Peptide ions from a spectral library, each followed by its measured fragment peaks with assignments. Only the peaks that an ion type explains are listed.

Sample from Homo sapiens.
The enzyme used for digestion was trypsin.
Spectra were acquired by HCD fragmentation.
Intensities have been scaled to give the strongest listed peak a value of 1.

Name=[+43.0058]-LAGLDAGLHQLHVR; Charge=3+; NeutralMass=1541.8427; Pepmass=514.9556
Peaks
110.072 | 0.448 (Imm-H)
129.102 | 1.000 (a1)
143.118 | 0.468 (int GL-28)
157.097 | 0.452 (b1)
171.113 | 0.155 (int GL)
175.119 | 0.439 (y1)
228.134 | 0.173 (b2)
242.150 | 0.117 (int QL)
274.187 | 0.062 (y2)
285.155 | 0.061 (b3)
286.140 | 0.112 (int GLD)
395.228 | 0.181 (y6(2+))
411.247 | 0.134 (y3)
480.281 | 0.164 (y8(2+))
524.333 | 0.164 (y4)
573.316 | 0.110 (y10(2+))
652.390 | 0.235 (y5)
658.366 | 0.151 (y12(2+))
693.883 | 0.140 (y13(2+))
789.444 | 0.369 (y6)
959.544 | 0.133 (y8)
Estimated probability: 0.99

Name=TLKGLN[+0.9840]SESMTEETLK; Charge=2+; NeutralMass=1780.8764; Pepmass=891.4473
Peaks
102.056 | 0.040 (Imm-E)
129.103 | 1.000 (y1-18)
130.087 | 0.104 (y1-17)
147.113 | 0.274 (y1)
187.145 | 0.239 (a2)
215.140 | 0.059 (b2)
361.245 | 0.040 (y3)
382.245 | 0.036 (b4-18)
400.257 | 0.110 (b4)
414.234 | 0.099 (int KGLN[+0.9840])
485.344 | 0.088 (a5)
513.342 | 0.151 (b5)
628.369 | 0.046 (b6)
720.375 | 0.040 (y6)
784.384 | 0.210 (y14(2+))
784.879 | 0.244 (y14(2+) isotope)
785.383 | 0.284 (y14(2+) 2nd isotope)
938.442 | 0.040 (y8)
1154.535 | 0.201 (y10)
1269.540 | 0.162 (y11)
1439.644 | 0.122 (y13)
1440.655 | 0.159 (y13 isotope)
Estimated probability: 0.99